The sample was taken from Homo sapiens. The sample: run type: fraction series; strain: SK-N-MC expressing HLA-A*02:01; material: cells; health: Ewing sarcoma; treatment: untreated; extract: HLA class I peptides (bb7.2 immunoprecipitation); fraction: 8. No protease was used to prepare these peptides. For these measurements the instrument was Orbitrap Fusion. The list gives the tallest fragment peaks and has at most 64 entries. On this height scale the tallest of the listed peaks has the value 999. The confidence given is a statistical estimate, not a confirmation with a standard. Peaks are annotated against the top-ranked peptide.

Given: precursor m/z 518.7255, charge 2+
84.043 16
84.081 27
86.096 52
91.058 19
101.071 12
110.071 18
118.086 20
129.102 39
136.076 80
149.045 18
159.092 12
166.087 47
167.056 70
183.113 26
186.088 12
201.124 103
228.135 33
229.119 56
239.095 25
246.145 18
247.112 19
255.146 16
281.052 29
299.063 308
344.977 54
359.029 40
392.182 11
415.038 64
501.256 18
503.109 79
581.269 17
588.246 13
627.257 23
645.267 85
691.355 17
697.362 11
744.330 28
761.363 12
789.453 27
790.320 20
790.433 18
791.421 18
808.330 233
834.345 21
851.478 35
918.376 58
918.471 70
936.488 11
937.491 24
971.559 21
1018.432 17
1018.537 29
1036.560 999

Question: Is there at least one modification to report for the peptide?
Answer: Modified: yes (oxidation on M7).

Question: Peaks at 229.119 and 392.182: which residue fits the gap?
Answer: The step is 163.063; tyrosine (Y) has residue mass 163.063 and matches it.

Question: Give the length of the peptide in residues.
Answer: 9 amino acid residues.

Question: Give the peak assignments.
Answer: 808.330 = y(7), 201.124 = a(2), 645.267 = y(6), 136.076 = immonium Y, 229.119 = b(2), 86.096 = immonium L/I, 744.330 = y(7)-CH4SO, 627.257 = y(6)-H2O, 790.320 = y(7)-H2O, 118.086 = y(1), 110.071 = immonium H, 581.269 = y(6)-CH4SO, 84.043 = immonium E-H2O, 255.146 = y(2), 588.246 = y(5), 392.182 = b(3)

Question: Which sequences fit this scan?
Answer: DIYGGEM(ox)HV
Est. probability: 0.99

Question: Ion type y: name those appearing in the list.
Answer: y1, y2, y5, y6 and y7.

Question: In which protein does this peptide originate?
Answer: Occludin (OCLN, Q16625), residues 27 to 35.

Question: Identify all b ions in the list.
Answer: b2 and b3.

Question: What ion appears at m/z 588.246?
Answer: Assignment for m/z 588.246: y(5), i.e. the last 5 residues (GEMHV), charge 1+.